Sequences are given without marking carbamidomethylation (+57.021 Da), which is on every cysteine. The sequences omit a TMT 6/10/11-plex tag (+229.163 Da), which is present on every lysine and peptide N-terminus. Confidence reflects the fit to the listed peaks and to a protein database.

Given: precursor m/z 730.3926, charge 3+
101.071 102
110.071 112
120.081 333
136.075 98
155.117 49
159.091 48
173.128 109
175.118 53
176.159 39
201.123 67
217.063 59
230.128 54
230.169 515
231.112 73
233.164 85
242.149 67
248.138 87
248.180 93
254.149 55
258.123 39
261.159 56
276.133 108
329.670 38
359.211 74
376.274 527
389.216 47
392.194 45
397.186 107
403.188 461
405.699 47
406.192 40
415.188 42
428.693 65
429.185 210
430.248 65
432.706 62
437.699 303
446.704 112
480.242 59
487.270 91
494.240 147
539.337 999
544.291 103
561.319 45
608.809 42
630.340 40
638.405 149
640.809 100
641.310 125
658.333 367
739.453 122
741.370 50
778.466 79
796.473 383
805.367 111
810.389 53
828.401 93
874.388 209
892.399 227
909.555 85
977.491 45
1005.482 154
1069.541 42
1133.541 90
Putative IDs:
#1 EAGGNM(+15.99)SIQFLGTVYK - near certain
Monoisotopic mass: 2188.1604 Da
Precursor mass error: -2.0 ppm
Intensity explained: 69%
Observed mass: 2188.156 Da
Order taken from the database: none
Peak identities:
m/z 101.071: imm Q
m/z 120.081: imm F
m/z 136.075: imm Y
m/z 173.128: int. SI-CO
m/z 201.123: int. SI
m/z 230.169: intact tag
m/z 233.164: int. FL-CO
m/z 242.149: int. IQ
m/z 248.138: int. QF-CO
m/z 261.159: int. FL
m/z 276.133: int. QF
m/z 359.211: b1
m/z 376.274: y1
m/z 389.216: int. IQF
m/z 430.248: b2
m/z 487.270: b3
m/z 539.337: y2
m/z 544.291: b4
m/z 630.340: a5
m/z 638.405: y3
m/z 641.310: b5-NH3
m/z 658.333: b5
m/z 739.453: y4
m/z 741.370: b6-CH4SO
m/z 778.466: y5-H2O
m/z 796.473: y5
m/z 805.367: b6
m/z 828.401: b7-CH4SO
m/z 874.388: b7-H2O
m/z 892.399: b7
m/z 909.555: y6
m/z 977.491: a8
m/z 1005.482: b8
m/z 1069.541: b9-CH4SO
m/z 1133.541: b9

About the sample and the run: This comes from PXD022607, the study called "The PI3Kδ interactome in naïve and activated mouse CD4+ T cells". The sample under study is from Mus musculus. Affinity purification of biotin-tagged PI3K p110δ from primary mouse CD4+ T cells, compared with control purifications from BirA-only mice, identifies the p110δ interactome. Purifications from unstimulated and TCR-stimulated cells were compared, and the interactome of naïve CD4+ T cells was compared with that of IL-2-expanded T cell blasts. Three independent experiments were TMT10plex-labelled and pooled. Conditions of this sample: material: CD4+ T cell blasts; extract: streptavidin affinity purification; mixed: p110δ-AviTag vs control pull-down, unstimulated vs TCR-stimulated. The digestion used trypsin. Fragmentation was carried out by HCD, with Q Exactive Plus as the instrument.